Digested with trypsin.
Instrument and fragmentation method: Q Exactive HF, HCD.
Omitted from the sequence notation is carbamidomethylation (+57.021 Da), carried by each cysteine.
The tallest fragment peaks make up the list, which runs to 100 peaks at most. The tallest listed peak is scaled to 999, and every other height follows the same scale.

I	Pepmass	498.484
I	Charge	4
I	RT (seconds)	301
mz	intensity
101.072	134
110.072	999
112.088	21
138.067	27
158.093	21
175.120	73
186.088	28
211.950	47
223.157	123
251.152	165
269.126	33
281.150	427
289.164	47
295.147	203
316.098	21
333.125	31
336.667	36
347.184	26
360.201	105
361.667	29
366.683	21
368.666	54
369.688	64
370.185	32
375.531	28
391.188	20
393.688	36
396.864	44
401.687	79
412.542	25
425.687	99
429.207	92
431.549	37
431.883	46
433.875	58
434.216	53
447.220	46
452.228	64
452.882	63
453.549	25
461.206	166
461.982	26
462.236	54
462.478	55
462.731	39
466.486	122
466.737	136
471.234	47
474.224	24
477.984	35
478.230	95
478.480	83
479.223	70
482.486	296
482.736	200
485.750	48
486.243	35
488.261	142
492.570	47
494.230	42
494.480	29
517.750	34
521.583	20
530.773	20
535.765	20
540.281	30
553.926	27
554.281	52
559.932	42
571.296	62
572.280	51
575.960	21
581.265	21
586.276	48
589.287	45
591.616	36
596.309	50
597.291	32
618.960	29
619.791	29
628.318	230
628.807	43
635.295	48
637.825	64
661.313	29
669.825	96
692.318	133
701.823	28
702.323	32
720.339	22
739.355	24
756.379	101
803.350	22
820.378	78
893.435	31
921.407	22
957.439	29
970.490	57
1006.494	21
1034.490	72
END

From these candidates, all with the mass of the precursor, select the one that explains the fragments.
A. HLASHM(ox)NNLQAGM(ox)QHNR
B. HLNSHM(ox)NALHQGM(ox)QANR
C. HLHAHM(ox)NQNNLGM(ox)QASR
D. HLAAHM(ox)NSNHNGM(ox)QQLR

Option B: HLNSHM(ox)NALHQGM(ox)QANR. Matching b and y ions: 11 for A, 25 for B, 4 for C and 2 for D.

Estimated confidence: confident, 99%
Ions assigned: 101.072 Q immonium, 110.072 H immonium, 112.088 R-NH3 immonium, 158.093 y1-NH3, 175.120 y1, 186.088 int. NA, 223.157 a2, 251.152 b2, 289.164 y2, 295.147 b5 2+, 333.125 int. M(ox)NA, 347.184 b3-H2O, 360.201 y3, 368.666 b6 2+, 391.188 b10 3+, 425.687 b7 2+, 433.875 b11 3+, 434.216 b4-H2O, 447.220 y8-CH4SO 2+, 452.228 b4, 452.882 b12 3+, 461.206 b8 2+, 471.234 y4-NH3, 479.223 y8 2+, 482.486 precursor-CH4SO 4+, 482.736 precursor-CH4SO 4+ M+1, 488.261 y4, 494.230 precursor-NH3 4+, 494.480 precursor-NH3 4+ M+1, 517.750 b9 2+, 535.765 y9 2+, 571.296 y5-CH4SO, 586.276 b10 2+, 589.287 b5, 619.791 y11-NH3 2+, 628.318 y6-CH4SO, 635.295 y5, 669.825 y12-CH4SO 2+, 692.318 y6, 701.823 y12 2+, 702.323 y12 2+ M+1, 756.379 y7-CH4SO, 803.350 y7-NH3, 820.378 y7, 893.435 y8-CH4SO, 921.407 b8, 957.439 y8, 970.490 b9-CH4SO, 1006.494 a9, 1034.490 b9